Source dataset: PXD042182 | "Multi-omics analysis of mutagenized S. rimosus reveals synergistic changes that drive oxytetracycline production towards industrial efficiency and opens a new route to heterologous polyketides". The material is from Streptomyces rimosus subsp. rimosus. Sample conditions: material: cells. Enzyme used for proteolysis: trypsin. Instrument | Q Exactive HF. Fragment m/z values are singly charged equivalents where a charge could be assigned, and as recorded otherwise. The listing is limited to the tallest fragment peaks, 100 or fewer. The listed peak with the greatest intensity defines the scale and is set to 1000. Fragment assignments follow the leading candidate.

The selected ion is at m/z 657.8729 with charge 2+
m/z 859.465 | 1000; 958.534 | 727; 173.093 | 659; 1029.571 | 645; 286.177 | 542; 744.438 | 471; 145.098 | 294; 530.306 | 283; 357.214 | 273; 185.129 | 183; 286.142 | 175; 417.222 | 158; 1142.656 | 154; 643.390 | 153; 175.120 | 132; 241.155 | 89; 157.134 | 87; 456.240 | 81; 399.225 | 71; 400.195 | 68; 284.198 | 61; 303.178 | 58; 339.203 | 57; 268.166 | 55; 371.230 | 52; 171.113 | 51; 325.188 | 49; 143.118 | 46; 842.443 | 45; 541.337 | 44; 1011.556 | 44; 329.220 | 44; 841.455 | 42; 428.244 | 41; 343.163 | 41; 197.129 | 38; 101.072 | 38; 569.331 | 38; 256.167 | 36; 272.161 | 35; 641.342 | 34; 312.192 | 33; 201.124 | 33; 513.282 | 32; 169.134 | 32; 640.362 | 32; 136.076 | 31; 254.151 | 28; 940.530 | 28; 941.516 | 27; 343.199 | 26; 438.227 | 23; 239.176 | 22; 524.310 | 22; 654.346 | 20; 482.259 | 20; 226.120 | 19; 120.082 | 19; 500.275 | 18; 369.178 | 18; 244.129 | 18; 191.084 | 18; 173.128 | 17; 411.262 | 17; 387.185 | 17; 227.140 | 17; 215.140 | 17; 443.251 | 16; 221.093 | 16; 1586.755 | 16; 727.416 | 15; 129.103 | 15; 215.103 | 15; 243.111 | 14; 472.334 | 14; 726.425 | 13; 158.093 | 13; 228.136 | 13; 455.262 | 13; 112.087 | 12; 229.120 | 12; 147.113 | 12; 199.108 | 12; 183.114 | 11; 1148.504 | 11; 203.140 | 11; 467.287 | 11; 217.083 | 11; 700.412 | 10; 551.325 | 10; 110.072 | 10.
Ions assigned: 175.120 -> y1 | 303.178 -> y2 | 417.222 -> y3 | 530.306 -> y4 | 643.390 -> y5 | 744.438 -> y6 | 859.465 -> y7 | 958.534 -> y8 | 1029.571 -> y9 | 1142.656 -> y10 | 173.093 -> b2 | 286.177 -> b3 | 357.214 -> b4 | 158.093 -> y1-NH3 | 400.195 -> y3-NH3 | 513.282 -> y4-NH3 | 726.425 -> y6-H2O | 727.416 -> y6-NH3 | 841.455 -> y7-H2O | 842.443 -> y7-NH3 | 940.530 -> y8-H2O | 941.516 -> y8-NH3 | 1011.556 -> y9-H2O | 268.166 -> b3-H2O | 339.203 -> b4-H2O | 654.346 -> b7-H2O | 145.098 -> a2 | 329.220 -> a4 | 143.118 -> internal-AV-CO | 157.134 -> internal-AL-CO | 171.113 -> internal-AV | 185.129 -> internal-AL | 197.129 -> internal-TI-H2O | 215.103 -> internal-VD | 215.140 -> internal-TI | 217.083 -> internal-DT | 228.136 -> internal-IN | 243.111 -> internal-NQ | 256.167 -> internal-ALA | 284.198 -> internal-LAV | 286.142 -> internal-AVD | 387.185 -> internal-AVDT | 399.225 -> internal-LAVD | 443.251 -> internal-DTII | 101.072 -> immonium Q | 112.087 -> immonium R-NH3
Putative peptide: TALAVDTIINQR
Confidence: confident, 99%
Modified residues: none
Chemical formula: C56H99N17O19
Matched intensity: 86%
Species: Streptomyces rimosus
Neutral mass: 1313.731 Da